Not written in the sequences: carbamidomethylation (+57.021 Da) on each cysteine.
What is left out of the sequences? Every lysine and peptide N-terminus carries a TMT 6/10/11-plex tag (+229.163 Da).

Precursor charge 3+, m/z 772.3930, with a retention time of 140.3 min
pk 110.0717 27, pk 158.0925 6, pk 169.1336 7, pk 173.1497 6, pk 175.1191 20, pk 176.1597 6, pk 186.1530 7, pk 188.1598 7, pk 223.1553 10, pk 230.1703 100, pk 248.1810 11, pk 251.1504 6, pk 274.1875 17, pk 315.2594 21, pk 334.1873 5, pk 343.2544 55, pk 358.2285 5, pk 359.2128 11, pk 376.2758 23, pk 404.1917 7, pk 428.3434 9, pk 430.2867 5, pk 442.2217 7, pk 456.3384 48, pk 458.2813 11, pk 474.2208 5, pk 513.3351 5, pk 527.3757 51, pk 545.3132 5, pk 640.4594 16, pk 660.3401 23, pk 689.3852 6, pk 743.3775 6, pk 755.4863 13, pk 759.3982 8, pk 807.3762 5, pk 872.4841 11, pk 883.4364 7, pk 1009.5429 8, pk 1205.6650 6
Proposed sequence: EVSDM[+15.9949]M[+15.9949]GVPVHINIEEVR [very high]
PTMs: oxidation on M5 and oxidation on M6 | Elemental formula: C95[13C]4H164N25[15N]O33S2 | Explained intensity: 46% | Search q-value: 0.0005 | Residues whose order the peaks leave open: M6-V8, P9-V10, N13-E16
Marked peaks: 110.07 H immonium, 158.09 y1-NH3, 175.12 y1, 230.17 cleaved tag, 274.19 y2, 334.19 internal PVH, 359.21 b1, 430.29 a2, 458.28 b2, 545.31 b3, 660.34 b4, 743.38 b5-CH4SO, 759.40 y6, 807.38 b5, 872.48 y7, 883.44 b14-H2O 2+, 1009.54 y8, 1205.67 y10

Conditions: Peptides were generated by digestion with trypsin. MS/MS on Q Exactive HF, fragmentation by HCD.